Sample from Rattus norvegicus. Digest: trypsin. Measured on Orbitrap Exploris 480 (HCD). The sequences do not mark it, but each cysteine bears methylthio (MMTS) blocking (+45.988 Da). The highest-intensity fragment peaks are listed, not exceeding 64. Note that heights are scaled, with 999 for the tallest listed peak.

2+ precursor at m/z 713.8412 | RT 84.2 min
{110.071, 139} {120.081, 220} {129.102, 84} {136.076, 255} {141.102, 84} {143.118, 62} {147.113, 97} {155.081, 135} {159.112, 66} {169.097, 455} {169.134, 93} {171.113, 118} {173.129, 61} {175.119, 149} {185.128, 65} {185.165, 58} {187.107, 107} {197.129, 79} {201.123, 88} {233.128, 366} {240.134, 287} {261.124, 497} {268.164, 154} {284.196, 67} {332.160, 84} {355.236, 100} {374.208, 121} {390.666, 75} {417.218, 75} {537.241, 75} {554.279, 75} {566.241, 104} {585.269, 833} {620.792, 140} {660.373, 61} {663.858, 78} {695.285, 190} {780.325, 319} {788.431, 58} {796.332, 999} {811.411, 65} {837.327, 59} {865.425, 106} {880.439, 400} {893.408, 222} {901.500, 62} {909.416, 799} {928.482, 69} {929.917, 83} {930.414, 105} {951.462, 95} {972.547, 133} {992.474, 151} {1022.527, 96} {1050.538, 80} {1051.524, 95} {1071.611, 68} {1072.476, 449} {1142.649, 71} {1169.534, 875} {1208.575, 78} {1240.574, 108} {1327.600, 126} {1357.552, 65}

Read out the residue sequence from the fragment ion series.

Taking the precursor at m/z 713.8412 with its charge of 2+, we get a neutral mass of 1425.668 Da.

y series, read from the C-terminus, beginning at water plus a proton (19.018):
y1 175.119: +156.101 = R
y 566.241: +391.122 = an unresolved gap
y 695.285: +129.044 = E
y 796.332: +101.047 = T
y 909.416: +113.084 = L/I
y 1072.476: +163.060 = Y
y 1169.534: +97.058 = P
y 1240.574: +71.040 = A
y 1327.600: +87.026 = S
MH+ exceeds the last y ion by 99.08, corresponding to V

These steps get as far as VSAPYLTE{391.122}R, leaving the gaps open. Each L may be isoleucine.

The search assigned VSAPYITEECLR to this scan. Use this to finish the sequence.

EC[Methylthio]L weighs 391.124, for the gap of 391.122.
Peptide mass: 1425.663 Da (calculated).

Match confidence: confident, 99%
Labelled peaks:
mz,ion
175.12,y1
566.24,y4
695.29,y5
796.33,y6
909.42,y7
1072.48,y8
1169.53,y9
585.27,y9 2+
1240.57,y10
620.79,y10 2+
1327.60,y11
187.11,b2
169.10,b2-H2O
240.13,b3-H2O
159.11,a2
233.13,int. PY-CO
261.12,int. PY
332.16,int. APY
374.21,int. PYI
136.08,immonium Y